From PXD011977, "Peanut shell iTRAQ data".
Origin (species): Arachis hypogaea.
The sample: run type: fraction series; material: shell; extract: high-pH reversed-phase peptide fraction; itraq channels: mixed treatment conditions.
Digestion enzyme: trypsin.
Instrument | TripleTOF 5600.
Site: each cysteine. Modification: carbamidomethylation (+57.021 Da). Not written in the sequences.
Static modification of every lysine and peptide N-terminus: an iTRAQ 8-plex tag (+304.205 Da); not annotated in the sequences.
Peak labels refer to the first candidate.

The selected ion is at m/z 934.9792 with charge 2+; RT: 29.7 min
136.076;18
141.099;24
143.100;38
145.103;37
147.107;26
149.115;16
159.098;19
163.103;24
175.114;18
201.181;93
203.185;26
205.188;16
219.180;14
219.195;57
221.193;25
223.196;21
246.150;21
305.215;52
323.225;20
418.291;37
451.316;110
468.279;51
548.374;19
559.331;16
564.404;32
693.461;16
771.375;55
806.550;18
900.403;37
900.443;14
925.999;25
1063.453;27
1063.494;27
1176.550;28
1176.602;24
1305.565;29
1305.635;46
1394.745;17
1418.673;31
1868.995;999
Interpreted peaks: 1868.995 is p, 451.316 is y1, 771.375 is b4, 468.279 is b1, 900.403 is b5, 564.404 is y2, 1418.673 is b9, 1176.550 is b7, 1063.453 is b6, 925.999 is p-H2O++, 136.076 is immonium Y
Peptide call: YGMDEYLEIK (0.99)
PTMs: only the fixed ones | Calculated monoisotopic mass: 1867.9851 Da | Bonds covered: 7 of 9 | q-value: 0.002 | Protein match: Succinate-semialdehyde dehydrogenase (Ahy_A07g035935, A0A445CEU3) | Position in protein: 520-529 | Taxon: Arachis hypogaea | Neutral mass: 1867.944 Da | Order not shown by the fragments: G2-D4